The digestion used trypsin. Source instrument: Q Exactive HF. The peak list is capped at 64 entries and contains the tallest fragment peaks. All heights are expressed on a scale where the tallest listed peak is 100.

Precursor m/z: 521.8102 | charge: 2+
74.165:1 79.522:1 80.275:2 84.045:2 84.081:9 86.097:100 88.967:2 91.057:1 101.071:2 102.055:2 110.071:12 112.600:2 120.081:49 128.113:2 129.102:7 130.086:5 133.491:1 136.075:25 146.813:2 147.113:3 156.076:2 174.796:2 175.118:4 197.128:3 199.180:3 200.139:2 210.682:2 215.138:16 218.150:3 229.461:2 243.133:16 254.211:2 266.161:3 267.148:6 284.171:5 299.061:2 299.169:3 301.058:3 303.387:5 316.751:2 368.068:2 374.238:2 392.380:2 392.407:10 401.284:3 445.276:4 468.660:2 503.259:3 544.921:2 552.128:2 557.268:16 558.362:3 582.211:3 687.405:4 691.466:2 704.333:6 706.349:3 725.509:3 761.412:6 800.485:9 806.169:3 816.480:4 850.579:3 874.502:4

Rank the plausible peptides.
LELELANIK
Conf.: very strong, 99%

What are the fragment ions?
m/z 84.05: imm. E-H2O
m/z 84.08: imm. K-NH3
m/z 86.10: imm. L/I
m/z 102.06: imm. E
m/z 129.10: y1-H2O
m/z 130.09: y1-NH3
m/z 147.11: y1
m/z 215.14: a2
m/z 243.13: b2
m/z 299.17: internal LAN
m/z 374.24: y3
m/z 445.28: y4
m/z 558.36: y5
m/z 687.41: y6
m/z 800.49: y7

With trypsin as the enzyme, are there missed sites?
No missed sites.

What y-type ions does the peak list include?
y1, y3, y4, y5, y6 and y7.

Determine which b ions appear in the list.
b2.